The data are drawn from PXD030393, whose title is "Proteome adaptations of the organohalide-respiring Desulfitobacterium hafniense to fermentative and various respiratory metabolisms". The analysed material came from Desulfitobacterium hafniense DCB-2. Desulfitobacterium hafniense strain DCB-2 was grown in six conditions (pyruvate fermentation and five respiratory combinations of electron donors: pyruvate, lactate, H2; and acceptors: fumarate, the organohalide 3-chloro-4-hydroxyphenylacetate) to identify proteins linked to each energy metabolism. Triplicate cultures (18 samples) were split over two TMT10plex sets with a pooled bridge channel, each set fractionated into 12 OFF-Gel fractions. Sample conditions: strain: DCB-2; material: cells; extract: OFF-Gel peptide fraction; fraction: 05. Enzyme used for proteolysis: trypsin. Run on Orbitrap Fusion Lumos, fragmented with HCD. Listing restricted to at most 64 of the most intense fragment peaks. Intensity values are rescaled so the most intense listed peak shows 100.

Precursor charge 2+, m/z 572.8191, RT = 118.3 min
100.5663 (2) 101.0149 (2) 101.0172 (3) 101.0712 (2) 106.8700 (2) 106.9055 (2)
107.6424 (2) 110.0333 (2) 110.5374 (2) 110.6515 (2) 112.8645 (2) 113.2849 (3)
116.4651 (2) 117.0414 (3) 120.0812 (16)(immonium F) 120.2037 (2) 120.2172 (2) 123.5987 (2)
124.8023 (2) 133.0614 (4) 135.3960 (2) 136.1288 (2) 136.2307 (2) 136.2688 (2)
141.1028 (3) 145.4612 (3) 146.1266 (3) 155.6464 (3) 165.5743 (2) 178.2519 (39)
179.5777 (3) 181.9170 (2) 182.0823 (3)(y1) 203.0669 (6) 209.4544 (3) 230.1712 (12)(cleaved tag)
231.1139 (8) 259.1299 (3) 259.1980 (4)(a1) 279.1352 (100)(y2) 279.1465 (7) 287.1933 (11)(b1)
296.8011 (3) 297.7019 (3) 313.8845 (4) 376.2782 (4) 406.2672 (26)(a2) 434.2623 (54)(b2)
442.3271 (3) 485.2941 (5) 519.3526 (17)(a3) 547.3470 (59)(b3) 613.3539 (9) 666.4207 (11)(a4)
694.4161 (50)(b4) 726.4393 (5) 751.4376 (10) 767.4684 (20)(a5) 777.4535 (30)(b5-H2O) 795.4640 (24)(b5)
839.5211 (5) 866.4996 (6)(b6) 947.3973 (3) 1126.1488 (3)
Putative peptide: (tmt)-GFIFTAPY (prob. 99%)
Modified residues: a TMT 6/10/11-plex tag on the N-terminus; Mass error: +6.0 ppm; Bond coverage: 7 of 7; Protein: Binding-protein-dependent transport systems inner membrane component (Dhaf_0455, B8G1Z9); Taxon: Desulfitobacterium hafniense; Peptide ends: one end was not made by the enzyme; Order not fixed by the main ion series: none